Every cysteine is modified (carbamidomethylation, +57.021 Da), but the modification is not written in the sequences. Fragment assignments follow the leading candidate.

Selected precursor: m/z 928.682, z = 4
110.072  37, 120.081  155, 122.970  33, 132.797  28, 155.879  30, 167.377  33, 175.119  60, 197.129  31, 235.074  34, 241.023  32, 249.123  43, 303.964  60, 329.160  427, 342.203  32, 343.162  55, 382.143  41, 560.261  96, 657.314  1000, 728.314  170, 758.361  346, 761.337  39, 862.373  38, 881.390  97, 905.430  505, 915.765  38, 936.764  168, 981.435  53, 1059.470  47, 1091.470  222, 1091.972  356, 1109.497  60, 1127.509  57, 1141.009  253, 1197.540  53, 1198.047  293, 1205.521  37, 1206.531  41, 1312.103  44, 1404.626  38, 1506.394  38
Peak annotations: 175.119 (y1 +R), 560.261 (y4 +PCQ), 657.314 (y5 +P), 329.160 (y5²⁺), 758.361 (y6 +T), 905.430 (y7 +F), 235.074 (b2 +M[Oxidation]S), 382.143 (b3 +F), 881.390 (b8), 1091.470 (b20²⁺), 1141.009 (b21²⁺ +V), 1197.540 (b22²⁺ +L), 981.435 (b18-H2O²⁺), 249.123 (internal FT), 342.203 (internal LLD), 343.162 (internal LDN), 110.072 (imm. H), 120.081 (imm. F), 1091.972 (b20²⁺ iso1)
Sequence: M[Oxidation]SFASNLNHYGM[Oxidation]THVASVSDVLLDNAFTPPCQR, probability 0.90
PTMs: oxidation on M1 and oxidation on M12; Backbone bonds with an ion: 11 of 32; Source protein: Acetyl-CoA carboxylase 1 (Acaca, Q5SWU9)

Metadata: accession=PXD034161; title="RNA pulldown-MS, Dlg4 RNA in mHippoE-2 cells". Organism(s): Mus musculus. Biotinylated synthetic RNA baits (A or m6A) on streptavidin-agarose incubated with mHippoE-2 cell lysate, washed at least five times, eluted with free biotin; LC-MS/MS on Q Exactive HF. Sample conditions: strain: mHippoE-2; material: hippocampal cell line lysate; extract: RNA pulldown, streptavidin-agarose, biotin elution. Proteolysis: trypsin. What were the spectra measured on? Q Exactive HF.